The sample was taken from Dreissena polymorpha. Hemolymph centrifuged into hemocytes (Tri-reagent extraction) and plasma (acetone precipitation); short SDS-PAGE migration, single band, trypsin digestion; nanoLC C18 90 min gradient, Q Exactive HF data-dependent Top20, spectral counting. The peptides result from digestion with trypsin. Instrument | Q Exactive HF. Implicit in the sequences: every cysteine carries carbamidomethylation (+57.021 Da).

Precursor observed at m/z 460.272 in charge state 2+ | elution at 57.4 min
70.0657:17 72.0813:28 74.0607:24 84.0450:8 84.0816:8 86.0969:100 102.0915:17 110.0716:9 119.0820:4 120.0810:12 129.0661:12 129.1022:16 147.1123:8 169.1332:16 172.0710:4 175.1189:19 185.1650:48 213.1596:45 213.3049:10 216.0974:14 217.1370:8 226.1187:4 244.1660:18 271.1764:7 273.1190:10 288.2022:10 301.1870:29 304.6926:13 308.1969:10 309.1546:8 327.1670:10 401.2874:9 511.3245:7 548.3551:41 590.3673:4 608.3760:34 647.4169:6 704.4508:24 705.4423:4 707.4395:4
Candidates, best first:
1) TNGVFLIR	near certain, 99%
Mods: none | Molecular formula: C42H70N12O11 | Calculated mass: 918.5287 Da | Explained intensity: 46% | Cleavages seen: 6 of 7 | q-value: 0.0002 | Observed mass: 918.529 Da
Annotated peaks:
70.0657 17 unassigned
72.0813 28 imm. V
74.0607 24 a1
84.0450 8 unassigned
84.0816 8 unassigned
86.0969 100 imm. L/I
102.0915 17 unassigned
110.0716 9 unassigned
119.0820 4 unassigned
120.0810 12 imm. F
129.0661 12 unassigned
129.1022 16 unassigned
147.1123 8 unassigned
169.1332 16 unassigned
172.0710 4 NG internal
175.1189 19 y1
185.1650 48 unassigned
213.1596 45 unassigned
213.3049 10 unassigned
216.0974 14 b2
217.1370 8 unassigned
226.1187 4 unassigned
244.1660 18 unassigned
271.1764 7 y2-NH3
273.1190 10 b3
288.2022 10 y2
301.1870 29 unassigned
304.6926 13 unassigned
308.1969 10 unassigned
309.1546 8 unassigned
327.1670 10 unassigned
401.2874 9 y3
511.3245 7 unassigned
548.3551 41 y4
590.3673 4 unassigned
608.3760 34 unassigned
647.4169 6 y5
704.4508 24 y6
705.4423 4 unassigned
707.4395 4 unassigned